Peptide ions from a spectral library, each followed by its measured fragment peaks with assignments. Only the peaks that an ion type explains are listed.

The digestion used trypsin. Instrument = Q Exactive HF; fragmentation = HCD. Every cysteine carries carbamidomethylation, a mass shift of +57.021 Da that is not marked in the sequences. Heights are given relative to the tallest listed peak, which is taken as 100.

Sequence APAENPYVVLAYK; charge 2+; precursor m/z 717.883
129.10 35 "y1-H2O"
130.09 21 "y1-NH3"
136.08 90 "imm(Y)"
141.10 80 "a2"
147.11 41 "y1"
169.10 100 "b2"
240.13 39 "b3"
298.14 53 "internal PAE"
310.18 36 "y2"
369.18 29 "b4"
412.18 31 "internal PAEN"
483.22 38 "b5"
494.30 27 "y4"
593.37 30 "y5"
682.37 40 "y12 2+"
952.55 89 "y8"
1054.56 32 "b10"
1066.59 38 "y9"
1195.64 22 "y10"
1266.67 30 "y11"
How sure: 99%